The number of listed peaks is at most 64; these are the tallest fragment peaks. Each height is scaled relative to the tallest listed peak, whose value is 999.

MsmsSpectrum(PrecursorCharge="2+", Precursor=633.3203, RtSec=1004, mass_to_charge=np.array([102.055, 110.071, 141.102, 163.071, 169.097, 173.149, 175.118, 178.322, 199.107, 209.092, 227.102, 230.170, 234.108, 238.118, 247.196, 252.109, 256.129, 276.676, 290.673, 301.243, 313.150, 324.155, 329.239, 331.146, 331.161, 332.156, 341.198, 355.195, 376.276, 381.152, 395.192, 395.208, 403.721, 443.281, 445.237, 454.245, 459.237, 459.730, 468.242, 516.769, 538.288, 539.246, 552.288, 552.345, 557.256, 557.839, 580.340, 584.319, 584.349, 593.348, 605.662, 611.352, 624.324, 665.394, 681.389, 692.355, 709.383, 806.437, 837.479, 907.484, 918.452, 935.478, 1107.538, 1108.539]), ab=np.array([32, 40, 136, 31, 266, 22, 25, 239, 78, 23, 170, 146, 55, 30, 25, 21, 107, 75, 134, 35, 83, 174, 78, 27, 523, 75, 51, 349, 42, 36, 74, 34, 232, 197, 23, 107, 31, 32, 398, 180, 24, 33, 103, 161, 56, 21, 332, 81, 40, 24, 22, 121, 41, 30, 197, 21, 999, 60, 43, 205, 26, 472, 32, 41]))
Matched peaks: y_2 +SG = 163.071; y_3 +A = 234.108; y_4 +P = 331.161; y_6 +PE = 557.256; b_1 +(tmt)-V = 329.239; b_2 +N = 443.281; b_3 +H = 580.340; b_4 +E = 709.383; b_5 +P = 806.437; b_5^2 = 403.721; b_6 +E = 935.478; b_6^2 = 468.242; b_7^2 +P = 516.769; b_8^2 +A = 552.288; y_4-H2O = 313.150; y_6-H2O = 539.246; b_4-NH3 = 692.355; b_5-NH3^2 = 395.208; b_6-NH3 = 918.452; b_6-H2O^2 = 459.237; b_6-NH3^2 = 459.730; a_1 = 301.243; a_3 = 552.345; a_4 = 681.389; a_6 = 907.484; internal-PA-CO = 141.102; internal-PA = 169.097; internal-EP-CO = 199.107; internal-EP-H2O = 209.092; internal-EP = 227.102; internal-PAS-H2O = 238.118; internal-NH = 252.109; internal-PAS = 256.129; internal-PEP = 324.155; internal-NHE = 381.152; internal-PEPA = 395.192; imm. E = 102.055; imm. H = 110.071; cleaved tag = 230.170
Peptide: (tmt)-VNHEPEPASG
Reliability: firm
Mods: a TMT 6/10/11-plex tag on the N-terminus; Molecular formula: C51[13C]4H85N14[15N]O19; Matched intensity: 78%; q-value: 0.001; Source protein: Myc box-dependent-interacting protein 1 (Bin1, O08539); Species: Mus musculus; Observed mass: 1264.626 Da; Order not shown by the fragments: S9-G10

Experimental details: This sample is of Mus musculus origin. The sample: strain: C57BL/6J; material: quadriceps muscle; extract: TiO2 phosphopeptide enrichment (acetyl-lysine flow-through); sex: female; mixed groups: young, aged, aged + Corylin, pooled reference. Proteins were proteolysed with trypsin. The instrument was Orbitrap Fusion Lumos.